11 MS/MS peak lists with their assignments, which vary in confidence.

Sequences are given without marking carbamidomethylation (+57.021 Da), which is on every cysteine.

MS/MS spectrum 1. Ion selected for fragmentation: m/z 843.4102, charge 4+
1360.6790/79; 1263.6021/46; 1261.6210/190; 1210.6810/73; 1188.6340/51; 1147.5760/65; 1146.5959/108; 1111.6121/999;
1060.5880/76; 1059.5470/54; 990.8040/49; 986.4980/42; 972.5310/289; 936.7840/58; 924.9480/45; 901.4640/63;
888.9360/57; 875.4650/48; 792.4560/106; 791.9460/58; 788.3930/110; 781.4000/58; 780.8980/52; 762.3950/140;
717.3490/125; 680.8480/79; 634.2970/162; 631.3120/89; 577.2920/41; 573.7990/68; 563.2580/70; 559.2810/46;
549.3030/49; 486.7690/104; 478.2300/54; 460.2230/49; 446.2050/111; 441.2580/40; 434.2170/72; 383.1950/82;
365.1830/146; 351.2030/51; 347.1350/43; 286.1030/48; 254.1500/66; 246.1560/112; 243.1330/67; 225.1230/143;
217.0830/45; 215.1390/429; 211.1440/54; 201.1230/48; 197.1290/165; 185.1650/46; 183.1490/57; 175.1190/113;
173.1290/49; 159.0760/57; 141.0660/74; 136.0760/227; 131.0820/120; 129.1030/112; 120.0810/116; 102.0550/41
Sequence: ELGTYGNLRPCNFASESLVDSSPLKAEVCR at M+1 (leaning, 75%); alternatively ELGTYGNLRPCN(deam)FASESLVDSSPLKAEVCR (doubtful, 10%); alternatively another sequence or form (doubtful, 15%)
Deamidation and a 13C precursor both add about 1 Da.
Species: Neurospora crassa
Fragment annotation for the first candidate:
- y_1, 175.1190
- y_3, 434.2170
- y_4, 563.2580
- y_5, 634.2970
- y_6, 762.3950
- y_7, 875.4650
- y_8, 972.5310
- y_8++, 486.7690
- y_9, 1059.5470
- y_10, 1146.5959
- y_10++, 573.7990
- y_12, 1360.6790
- y_12++, 680.8480
- y_14++, 780.8980
- y_16++, 888.9360
- b_2, 243.1330
- b_11, 1261.6210
- b_11++, 631.3120
- b_2-H2O, 225.1230
- b_4-H2O, 383.1950
- b_9-H2O, 986.4980
- a_1, 102.0550
- a_2, 215.1390
- internal GT-CO, 131.0820
- internal GT-H2O, 141.0660
- internal GT, 159.0760
- internal SL-CO, 173.1290
- internal PL-CO, 183.1490
- internal SL, 201.1230
- internal PL, 211.1440
- internal SE, 217.0830
- internal GNLR, 441.2580
- imm. F, 120.0810
- imm. Y, 136.0760
- y_14++ M+1, 781.4000

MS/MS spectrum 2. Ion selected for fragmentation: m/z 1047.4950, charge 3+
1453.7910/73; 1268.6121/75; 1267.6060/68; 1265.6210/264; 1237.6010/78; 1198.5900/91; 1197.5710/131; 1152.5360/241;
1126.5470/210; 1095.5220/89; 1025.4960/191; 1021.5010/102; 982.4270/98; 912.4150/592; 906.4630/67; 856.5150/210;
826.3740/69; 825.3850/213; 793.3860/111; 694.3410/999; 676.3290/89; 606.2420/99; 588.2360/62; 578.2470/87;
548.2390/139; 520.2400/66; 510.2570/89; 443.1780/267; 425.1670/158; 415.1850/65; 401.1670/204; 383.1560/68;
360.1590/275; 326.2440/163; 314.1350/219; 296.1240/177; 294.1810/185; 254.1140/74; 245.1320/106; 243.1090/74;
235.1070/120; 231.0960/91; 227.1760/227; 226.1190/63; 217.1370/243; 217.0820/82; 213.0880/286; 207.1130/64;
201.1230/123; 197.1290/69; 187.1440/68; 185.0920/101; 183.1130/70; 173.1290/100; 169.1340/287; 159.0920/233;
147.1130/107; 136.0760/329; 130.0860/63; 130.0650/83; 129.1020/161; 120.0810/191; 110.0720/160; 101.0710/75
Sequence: LMDIDQEHLGIPDTEYAATISMPSSEFK at M+2 (confident, 99%)
Matched intensity: 72%
Cleavages seen: 15 of 27
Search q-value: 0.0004
Species: Neurospora crassa
Fragment annotation:
- y_1, 147.1130
- y_2, 294.1810
- y_4, 510.2570
- y_6, 694.3410
- y_7, 825.3850
- y_8, 912.4150
- y_9, 1025.4960
- y_10, 1126.5470
- y_12, 1268.6121
- b_2, 245.1320
- b_3, 360.1590
- b_8, 982.4270
- b_9, 1095.5220
- b_10, 1152.5360
- b_11, 1265.6210
- y_1-H2O, 129.1020
- y_1-NH3, 130.0860
- y_6-H2O, 676.3290
- a_2, 217.1370
- internal IS-CO, 173.1290
- internal IS-H2O, 183.1130
- internal PS, 185.0920
- internal IS, 201.1230
- internal YA-CO, 207.1130
- internal PD, 213.0880
- internal DT, 217.0820
- internal TE, 231.0960
- internal YA, 235.1070
- internal PDT-H2O, 296.1240
- internal PDT, 314.1350
- internal PSSE, 401.1670
- internal PDTE, 443.1780
- internal PSSEF, 548.2390
- internal PDTEY, 606.2420
- imm. Q, 101.0710
- imm. H, 110.0720
- imm. F, 120.0810
- imm. Y, 136.0760

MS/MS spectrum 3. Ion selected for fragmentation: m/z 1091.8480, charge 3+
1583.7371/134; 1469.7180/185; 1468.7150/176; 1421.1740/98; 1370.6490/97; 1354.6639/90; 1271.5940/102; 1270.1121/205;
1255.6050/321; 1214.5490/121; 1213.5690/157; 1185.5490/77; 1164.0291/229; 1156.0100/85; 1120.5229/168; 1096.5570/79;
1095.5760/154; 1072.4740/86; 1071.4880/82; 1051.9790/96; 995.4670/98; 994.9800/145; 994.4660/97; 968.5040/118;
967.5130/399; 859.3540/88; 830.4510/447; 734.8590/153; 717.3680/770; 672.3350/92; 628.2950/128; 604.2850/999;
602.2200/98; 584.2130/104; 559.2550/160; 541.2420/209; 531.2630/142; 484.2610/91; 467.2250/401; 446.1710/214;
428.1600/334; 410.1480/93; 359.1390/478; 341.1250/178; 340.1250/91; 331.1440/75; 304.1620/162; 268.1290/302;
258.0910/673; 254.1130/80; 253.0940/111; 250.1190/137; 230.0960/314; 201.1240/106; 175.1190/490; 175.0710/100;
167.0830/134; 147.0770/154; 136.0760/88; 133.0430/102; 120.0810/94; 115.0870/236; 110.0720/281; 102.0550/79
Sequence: SSPCTSIIVSHDSGFLDNVCQHIIHYER at M+2 (confident, 99%)
Matched intensity: 76%
Cleavages seen: 19 of 27
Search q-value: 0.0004
Species: Neurospora crassa
Fragment annotation:
- y_1, 175.1190
- y_2, 304.1620
- y_3, 467.2250
- y_4, 604.2850
- y_5, 717.3680
- y_6, 830.4510
- y_7, 967.5130
- y_7++, 484.2610
- y_8, 1095.5760
- y_9, 1255.6050
- y_9++, 628.2950
- y_10, 1354.6639
- y_11, 1468.7150
- y_11++, 734.8590
- y_12, 1583.7371
- y_16++, 994.4660
- y_17++, 1051.9790
- y_18++, 1120.5229
- y_19++, 1164.0291
- y_20++, 1213.5690
- y_21++, 1270.1121
- b_2, 175.0710
- b_3-H2O, 254.1130
- b_6-H2O, 602.2200
- a_2, 147.0770
- internal SI, 201.1240
- internal PC-CO, 230.0960
- internal HD, 253.0940
- internal PC, 258.0910
- internal SHD, 340.1250
- internal PCT-H2O, 341.1250
- internal PCT, 359.1390
- internal SPCT, 446.1710
- internal PCTSI, 559.2550
- internal PCTSII, 672.3350
- imm. E, 102.0550
- imm. H, 110.0720
- imm. F, 120.0810
- imm. C(cam), 133.0430
- imm. Y, 136.0760
- y_11 M+1, 1469.7180

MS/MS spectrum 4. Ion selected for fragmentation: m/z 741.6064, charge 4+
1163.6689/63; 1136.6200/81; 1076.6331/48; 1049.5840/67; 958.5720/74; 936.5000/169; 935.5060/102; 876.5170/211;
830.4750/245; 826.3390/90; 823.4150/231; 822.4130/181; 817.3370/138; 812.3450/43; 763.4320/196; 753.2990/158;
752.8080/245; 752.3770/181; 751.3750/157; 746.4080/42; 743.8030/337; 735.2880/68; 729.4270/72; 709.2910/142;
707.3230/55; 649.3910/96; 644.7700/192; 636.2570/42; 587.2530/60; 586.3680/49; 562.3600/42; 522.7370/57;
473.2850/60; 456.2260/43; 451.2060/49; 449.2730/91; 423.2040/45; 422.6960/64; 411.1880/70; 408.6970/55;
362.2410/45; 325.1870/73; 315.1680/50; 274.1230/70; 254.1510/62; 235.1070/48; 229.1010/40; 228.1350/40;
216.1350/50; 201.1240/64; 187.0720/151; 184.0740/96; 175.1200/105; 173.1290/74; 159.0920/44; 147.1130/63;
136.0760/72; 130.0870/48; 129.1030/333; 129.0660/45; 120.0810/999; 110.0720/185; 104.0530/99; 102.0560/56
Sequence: GAANHAANHAEEDESFFSSILNSLSSKK at M+2 (confident, 99%)
Matched intensity: 60%
Cleavages seen: 19 of 27
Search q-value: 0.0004
Species: Neurospora crassa
Fragment annotation:
- y_1, 147.1130
- y_3, 362.2410
- y_4, 449.2730
- y_5, 562.3600
- y_6, 649.3910
- y_7, 763.4320
- y_8, 876.5170
- y_10, 1076.6331
- y_11, 1163.6689
- b_2, 129.0660
- b_5, 451.2060
- b_8, 707.3230
- b_9++, 422.6960
- b_11++, 522.7370
- b_12++, 587.2530
- b_13++, 644.7700
- b_14++, 709.2910
- b_15++, 752.8080
- b_16++, 826.3390
- y_1-H2O, 129.1030
- y_1-NH3, 130.0870
- y_4-H2O++, 216.1350
- y_7-NH3, 746.4080
- b_13-NH3++, 636.2570
- b_15-H2O++, 743.8030
- b_16-H2O++, 817.3370
- internal SI-CO, 173.1290
- internal SI, 201.1240
- internal LN, 228.1350
- internal SF, 235.1070
- internal LNS, 315.1680
- imm. E, 102.0560
- imm. H, 110.0720
- imm. F, 120.0810

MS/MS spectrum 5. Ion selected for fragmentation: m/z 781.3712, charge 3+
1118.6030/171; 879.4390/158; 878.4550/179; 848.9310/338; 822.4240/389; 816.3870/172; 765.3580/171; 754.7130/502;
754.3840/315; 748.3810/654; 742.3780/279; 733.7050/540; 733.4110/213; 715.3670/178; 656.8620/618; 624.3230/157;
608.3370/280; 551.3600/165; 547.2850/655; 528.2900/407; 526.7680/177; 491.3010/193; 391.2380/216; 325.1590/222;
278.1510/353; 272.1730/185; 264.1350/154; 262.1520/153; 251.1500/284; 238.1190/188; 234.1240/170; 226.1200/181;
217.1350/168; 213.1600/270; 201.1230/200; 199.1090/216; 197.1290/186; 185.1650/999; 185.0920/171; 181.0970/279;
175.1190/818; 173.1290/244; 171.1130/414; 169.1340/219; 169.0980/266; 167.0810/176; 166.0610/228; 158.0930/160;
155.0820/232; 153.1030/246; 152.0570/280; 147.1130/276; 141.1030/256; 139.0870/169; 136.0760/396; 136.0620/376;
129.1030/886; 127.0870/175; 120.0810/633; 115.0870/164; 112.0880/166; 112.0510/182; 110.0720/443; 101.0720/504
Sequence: LVQGQSEPDRYRPTS(ph)PTSSR at M+1 (leaning, 80%); alternatively LVQGQSEPDRYRPT(ph)SPTSSR at M+1 (doubtful, 5%); alternatively another sequence or form (doubtful, 15%)
The peaks do not settle the modification site.
Species: Neurospora crassa
Fragment annotation for the first candidate:
- y_1, 175.1190
- y_2, 262.1520
- y_5, 547.2850
- b_2, 213.1600
- b_7, 742.3780
- b_12++, 715.3670
- y_1-NH3, 158.0930
- b_15-H3PO4++, 848.9310
- a_2, 185.1650
- prec-H3PO4+++, 748.3810
- imm. Q, 101.0720
- imm. R-NH3, 112.0880
- imm. Y, 136.0760

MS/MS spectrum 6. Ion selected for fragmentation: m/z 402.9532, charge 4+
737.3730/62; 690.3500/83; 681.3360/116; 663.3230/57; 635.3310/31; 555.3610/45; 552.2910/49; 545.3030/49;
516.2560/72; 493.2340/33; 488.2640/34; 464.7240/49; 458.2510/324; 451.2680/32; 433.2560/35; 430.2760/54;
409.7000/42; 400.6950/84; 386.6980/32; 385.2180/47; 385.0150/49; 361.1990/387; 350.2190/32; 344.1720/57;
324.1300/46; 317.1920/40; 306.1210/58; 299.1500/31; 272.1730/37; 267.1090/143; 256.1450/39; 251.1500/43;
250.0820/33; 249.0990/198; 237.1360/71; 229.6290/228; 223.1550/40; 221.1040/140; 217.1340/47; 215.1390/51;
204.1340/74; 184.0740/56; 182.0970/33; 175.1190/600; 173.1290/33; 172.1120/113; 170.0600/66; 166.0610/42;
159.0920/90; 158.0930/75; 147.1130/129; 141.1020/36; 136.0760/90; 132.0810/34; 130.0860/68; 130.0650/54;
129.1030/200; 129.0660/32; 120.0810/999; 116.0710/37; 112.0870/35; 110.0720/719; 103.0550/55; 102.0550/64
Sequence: EHGPIFHAGGFPWR at M+1 (confident, 99%)
Matched intensity: 66%
Cleavages seen: 7 of 13
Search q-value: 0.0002
Species: Neurospora crassa
Fragment annotation:
- y_1, 175.1190
- y_2, 361.1990
- y_3, 458.2510
- y_3++, 229.6290
- b_2, 267.1090
- b_3, 324.1300
- b_6, 681.3360
- b_7++, 409.7000
- y_1-NH3, 158.0930
- y_2-NH3, 344.1720
- b_2-H2O, 249.0990
- b_3-H2O, 306.1210
- b_5-H2O, 516.2560
- b_6-H2O, 663.3230
- b_7-H2O++, 400.6950
- b_9-H2O++, 464.7240
- b_10-H2O++, 493.2340
- a_1, 102.0550
- internal AG, 129.0660
- imm. H, 110.0720
- imm. R-NH3, 112.0870
- imm. F, 120.0810
- imm. W, 159.0920

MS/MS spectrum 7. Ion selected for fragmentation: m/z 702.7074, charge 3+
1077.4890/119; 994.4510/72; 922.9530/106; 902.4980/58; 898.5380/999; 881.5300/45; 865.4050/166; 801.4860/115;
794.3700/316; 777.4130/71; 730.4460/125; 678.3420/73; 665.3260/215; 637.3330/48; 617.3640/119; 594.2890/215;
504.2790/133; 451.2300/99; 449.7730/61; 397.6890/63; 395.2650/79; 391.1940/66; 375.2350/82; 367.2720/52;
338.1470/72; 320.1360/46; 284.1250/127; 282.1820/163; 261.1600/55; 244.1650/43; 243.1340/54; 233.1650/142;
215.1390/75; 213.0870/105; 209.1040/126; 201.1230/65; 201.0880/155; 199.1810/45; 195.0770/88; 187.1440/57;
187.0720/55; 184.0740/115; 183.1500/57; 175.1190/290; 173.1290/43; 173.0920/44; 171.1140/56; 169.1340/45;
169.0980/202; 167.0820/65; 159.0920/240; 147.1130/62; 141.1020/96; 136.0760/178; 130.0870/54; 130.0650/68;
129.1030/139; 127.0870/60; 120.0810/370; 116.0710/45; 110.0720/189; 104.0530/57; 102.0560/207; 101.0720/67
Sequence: HAELE(me)AEAETLPALLLSER (fairly confident, 90%)
Matched intensity: 63%
Cleavages seen: 15 of 18
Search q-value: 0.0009
Species: Neurospora crassa
Fragment annotation:
- y_1, 175.1190
- y_3, 391.1940
- y_4, 504.2790
- y_5, 617.3640
- y_6, 730.4460
- y_7, 801.4860
- y_8, 898.5380
- y_8++, 449.7730
- b_2, 209.1040
- b_3, 338.1470
- b_4, 451.2300
- b_5, 594.2890
- b_6, 665.3260
- b_7, 794.3700
- b_7++, 397.6890
- b_8, 865.4050
- b_9, 994.4510
- b_3-H2O, 320.1360
- b_10-H2O, 1077.4890
- a_6, 637.3330
- internal PA-CO, 141.1020
- internal PA, 169.0980
- internal AE-CO, 173.0920
- internal LS-CO, 173.1290
- internal TL-CO, 187.1440
- internal AE, 201.0880
- internal LS, 201.1230
- internal TL, 215.1390
- internal EL, 243.1340
- internal LPA, 282.1820
- internal LPAL, 395.2650
- imm. E, 102.0560
- imm. H, 110.0720

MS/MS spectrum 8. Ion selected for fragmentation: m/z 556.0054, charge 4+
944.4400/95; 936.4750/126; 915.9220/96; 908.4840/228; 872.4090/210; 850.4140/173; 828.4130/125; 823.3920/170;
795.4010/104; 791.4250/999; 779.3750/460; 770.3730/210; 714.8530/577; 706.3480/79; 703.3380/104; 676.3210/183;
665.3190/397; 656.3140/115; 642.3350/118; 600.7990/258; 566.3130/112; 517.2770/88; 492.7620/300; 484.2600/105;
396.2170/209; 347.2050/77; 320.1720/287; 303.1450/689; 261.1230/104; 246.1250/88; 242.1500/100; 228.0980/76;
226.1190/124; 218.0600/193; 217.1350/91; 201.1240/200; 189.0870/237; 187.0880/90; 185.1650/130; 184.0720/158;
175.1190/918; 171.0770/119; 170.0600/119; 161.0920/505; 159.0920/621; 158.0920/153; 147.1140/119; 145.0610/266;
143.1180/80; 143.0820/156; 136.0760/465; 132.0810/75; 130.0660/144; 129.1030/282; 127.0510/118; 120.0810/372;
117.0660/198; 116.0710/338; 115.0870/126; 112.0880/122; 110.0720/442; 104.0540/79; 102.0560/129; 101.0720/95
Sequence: TSGSGSWEVETDRWSAHTAR at M+1 (confident, 99%)
Matched intensity: 50%
Cleavages seen: 14 of 19
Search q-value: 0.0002
Species: Neurospora crassa
Fragment annotation:
- y_1, 175.1190
- y_3, 347.2050
- y_4, 484.2600
- y_6, 642.3350
- y_7, 828.4130
- y_8++, 492.7620
- y_10++, 600.7990
- y_11++, 665.3190
- y_12++, 714.8530
- y_13++, 779.3750
- y_14++, 872.4090
- y_15++, 915.9220
- y_16++, 944.4400
- b_2, 189.0870
- y_1-NH3, 158.0920
- y_11-H2O++, 656.3140
- y_12-NH3++, 706.3480
- y_13-H2O++, 770.3730
- b_2-H2O, 171.0770
- b_3-H2O, 228.0980
- a_2, 161.0920
- internal SG-CO, 117.0660
- internal SG-H2O, 127.0510
- internal SG, 145.0610
- imm. E, 102.0560
- imm. H, 110.0720
- imm. R-NH3, 112.0880
- imm. W, 159.0920

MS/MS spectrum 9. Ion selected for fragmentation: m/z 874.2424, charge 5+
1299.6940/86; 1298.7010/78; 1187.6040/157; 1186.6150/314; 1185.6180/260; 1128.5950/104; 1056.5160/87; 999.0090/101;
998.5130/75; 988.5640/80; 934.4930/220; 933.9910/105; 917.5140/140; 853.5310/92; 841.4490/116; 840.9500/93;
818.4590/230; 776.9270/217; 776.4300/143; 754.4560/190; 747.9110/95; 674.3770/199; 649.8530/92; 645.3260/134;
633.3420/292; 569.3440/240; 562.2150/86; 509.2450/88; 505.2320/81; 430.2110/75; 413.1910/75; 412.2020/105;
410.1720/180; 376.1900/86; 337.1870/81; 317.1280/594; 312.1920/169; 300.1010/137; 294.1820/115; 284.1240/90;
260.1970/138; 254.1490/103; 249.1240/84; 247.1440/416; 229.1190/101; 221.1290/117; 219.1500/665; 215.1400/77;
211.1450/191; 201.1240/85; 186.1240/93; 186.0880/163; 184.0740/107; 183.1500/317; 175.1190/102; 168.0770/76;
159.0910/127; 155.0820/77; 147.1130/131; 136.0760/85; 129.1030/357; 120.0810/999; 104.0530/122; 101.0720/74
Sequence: QGMLPLTFADPADYDKISPEDKVDILCTELAVGKPITM(ox)R at M+3 (tentative, 60%); alternatively another sequence or form (tentative, 40%)
Fragment annotation:
- y_1, 175.1190
- y_5, 633.3420
- y_7, 818.4590
- y_8, 917.5140
- y_9, 988.5640
- b_2, 186.0880
- b_3, 317.1280
- b_4, 430.2110
- y_5-CH4SO, 569.3440
- y_7-CH4SO, 754.4560
- y_8-CH4SO, 853.5310
- b_2-H2O, 168.0770
- b_3-NH3, 300.1010
- b_4-H2O, 412.2020
- b_4-NH3, 413.1910
- b_10-H2O, 1056.5160
- a_1, 101.0720
- internal ADP, 284.1240
- internal PLT-H2O, 294.1820
- internal PLT, 312.1920
- internal PADYD, 562.2150
- internal PLTFAD, 645.3260
- imm. M, 104.0530
- imm. F, 120.0810
- imm. Y, 136.0760

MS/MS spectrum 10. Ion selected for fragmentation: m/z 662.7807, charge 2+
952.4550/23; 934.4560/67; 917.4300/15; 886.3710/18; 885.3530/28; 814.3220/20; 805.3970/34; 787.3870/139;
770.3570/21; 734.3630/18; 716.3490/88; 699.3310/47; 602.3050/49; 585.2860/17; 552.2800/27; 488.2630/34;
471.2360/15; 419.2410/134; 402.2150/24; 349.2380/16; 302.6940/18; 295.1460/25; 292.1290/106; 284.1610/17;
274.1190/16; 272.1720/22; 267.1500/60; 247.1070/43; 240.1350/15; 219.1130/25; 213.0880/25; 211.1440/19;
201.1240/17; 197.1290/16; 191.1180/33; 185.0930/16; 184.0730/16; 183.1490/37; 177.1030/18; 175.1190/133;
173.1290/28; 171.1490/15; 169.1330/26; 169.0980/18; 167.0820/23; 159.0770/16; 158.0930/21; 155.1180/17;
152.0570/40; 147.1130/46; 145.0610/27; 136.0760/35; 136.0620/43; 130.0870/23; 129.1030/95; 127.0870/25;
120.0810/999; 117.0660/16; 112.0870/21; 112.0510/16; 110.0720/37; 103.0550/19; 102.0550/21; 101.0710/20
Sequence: SGFFANNS(ph)PFR at M+1 (confident, 99%)
Matched intensity: 65%
Cleavages seen: 6 of 10
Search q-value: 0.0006
Species: Neurospora crassa
Fragment annotation:
- y_1, 175.1190
- y_3, 419.2410
- y_6, 814.3220
- y_7, 885.3530
- b_2, 145.0610
- b_3, 292.1290
- y_1-NH3, 158.0930
- y_3-NH3, 402.2150
- y_4-H3PO4, 488.2630
- y_5-H3PO4, 602.3050
- y_6-H3PO4, 716.3490
- y_7-H3PO4, 787.3870
- y_8-H3PO4, 934.4560
- b_3-H2O, 274.1190
- a_2, 117.0660
- internal FA-CO, 191.1180
- internal FA, 219.1130
- internal FF-CO, 267.1500
- internal FF, 295.1460
- imm. R-NH3, 112.0870
- imm. F, 120.0810

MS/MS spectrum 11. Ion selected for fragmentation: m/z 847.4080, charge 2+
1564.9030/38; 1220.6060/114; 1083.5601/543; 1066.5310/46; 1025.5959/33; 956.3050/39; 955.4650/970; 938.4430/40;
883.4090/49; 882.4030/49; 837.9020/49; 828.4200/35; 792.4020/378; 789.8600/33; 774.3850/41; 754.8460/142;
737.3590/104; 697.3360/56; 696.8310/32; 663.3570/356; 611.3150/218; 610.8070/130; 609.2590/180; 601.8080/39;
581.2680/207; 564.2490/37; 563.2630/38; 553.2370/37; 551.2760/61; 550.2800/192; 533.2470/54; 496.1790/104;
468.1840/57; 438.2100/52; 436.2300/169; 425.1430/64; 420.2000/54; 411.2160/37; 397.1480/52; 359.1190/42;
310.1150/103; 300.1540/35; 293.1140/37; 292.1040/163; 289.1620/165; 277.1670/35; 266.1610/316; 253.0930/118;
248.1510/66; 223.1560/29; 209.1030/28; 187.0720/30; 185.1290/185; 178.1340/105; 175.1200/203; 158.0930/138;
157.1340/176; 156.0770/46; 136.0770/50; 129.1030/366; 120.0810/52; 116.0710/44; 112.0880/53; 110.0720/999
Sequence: LADGDHKYELNFGGR at M+2 (confident, 99%)
Matched intensity: 79%
Cleavages seen: 12 of 14
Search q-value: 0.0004
Species: Neurospora crassa
Fragment annotation:
- y_1, 175.1200
- y_3, 289.1620
- y_4, 436.2300
- y_5, 550.2800
- y_6, 663.3570
- y_7, 792.4020
- y_8, 955.4650
- y_9, 1083.5601
- y_10, 1220.6060
- y_10++, 610.8070
- y_12++, 696.8310
- y_14++, 789.8600
- b_2, 185.1290
- b_3, 300.1540
- b_6, 609.2590
- b_7, 737.3590
- y_1-NH3, 158.0930
- y_5-NH3, 533.2470
- y_7-H2O, 774.3850
- y_8-NH3, 938.4430
- y_9-NH3, 1066.5310
- y_10-H2O++, 601.8080
- b_8-H2O, 882.4030
- b_8-NH3, 883.4090
- b_10-NH3++, 563.2630
- a_2, 157.1340
- a_6, 581.2680
- prec-NH3++, 837.9020
- internal AD, 187.0720
- internal DH, 253.0930
- internal HK, 266.1610
- internal YE, 293.1140
- internal GDH, 310.1150
- internal ADGD, 359.1190
- internal DGDH, 425.1430
- internal GDHK, 438.2100
- imm. H, 110.0720
- imm. R-NH3, 112.0880
- imm. F, 120.0810
- imm. Y, 136.0770
- y_12++ M+1, 697.3360

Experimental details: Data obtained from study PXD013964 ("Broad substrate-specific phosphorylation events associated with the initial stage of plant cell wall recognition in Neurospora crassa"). The biological source of the sample is Neurospora crassa. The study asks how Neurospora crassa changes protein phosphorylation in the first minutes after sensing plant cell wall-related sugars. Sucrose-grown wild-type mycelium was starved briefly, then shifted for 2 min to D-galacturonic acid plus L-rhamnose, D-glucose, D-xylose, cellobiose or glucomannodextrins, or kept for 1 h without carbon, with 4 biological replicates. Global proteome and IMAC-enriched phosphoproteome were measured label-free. Proteins were digested with trypsin. MS used: Q Exactive.